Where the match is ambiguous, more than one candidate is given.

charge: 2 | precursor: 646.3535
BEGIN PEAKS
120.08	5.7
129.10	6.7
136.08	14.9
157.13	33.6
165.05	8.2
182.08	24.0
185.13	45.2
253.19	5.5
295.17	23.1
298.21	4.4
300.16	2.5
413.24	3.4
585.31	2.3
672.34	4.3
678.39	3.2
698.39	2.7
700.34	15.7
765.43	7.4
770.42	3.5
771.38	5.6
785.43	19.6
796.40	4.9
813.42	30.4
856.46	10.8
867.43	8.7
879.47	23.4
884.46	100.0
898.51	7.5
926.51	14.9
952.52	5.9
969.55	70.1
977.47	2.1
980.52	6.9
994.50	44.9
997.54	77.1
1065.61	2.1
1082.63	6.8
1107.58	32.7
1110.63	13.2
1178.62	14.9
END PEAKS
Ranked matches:
1. IAIDNSRNILY - near certain, 99%
Mods: none
Formula: C57H94N16O18
Calculated monoisotopic mass: 1290.6932 Da
Precursor error: -0.6 ppm
Intensity explained: 80%
Bonds covered: 10 of 10
Protein: Nuclear pore complex protein Nup155 (NUP155, O75694)
Residues: 282-292
Taxon: Homo sapiens
Measured neutral mass: 1290.692 Da
Order not fixed by the main ion series: none
Assignments:
136.08: Y immonium
157.13: a2
182.08: y1
185.13: b2
295.17: y2
298.21: b3
300.16: int(AID)
413.24: b4
678.39: y5
765.43: y6
770.42: b7
856.46: a8
867.43: b8-NH3
879.47: y7
884.46: b8
969.55: a9
977.47: y8-NH3
980.52: b9-NH3
994.50: y8
997.54: b9
1082.63: a10
1107.58: y9
1110.63: b10
1178.62: y10

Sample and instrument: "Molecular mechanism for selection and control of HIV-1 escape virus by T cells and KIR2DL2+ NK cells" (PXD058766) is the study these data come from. The study's record names Homo sapiens and Human immunodeficiency virus 1. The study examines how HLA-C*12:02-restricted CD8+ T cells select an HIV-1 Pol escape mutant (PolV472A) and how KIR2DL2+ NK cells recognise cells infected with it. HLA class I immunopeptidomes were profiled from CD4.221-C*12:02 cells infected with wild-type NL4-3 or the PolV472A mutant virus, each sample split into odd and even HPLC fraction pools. Recorded for this sample: strain: CD4.221-C*12:02; material: B lymphoblastoid cells; treatment: HIV-1 NL4-3 PolV472A infection; genotype: virus Pol V472A mutant; time: 3 days post infection; extract: HLA class I peptides (W6/32 immunoprecipitation); fraction: even fraction pool. Proteolytic digestion was not part of the sample preparation. The data come from Q Exactive HF.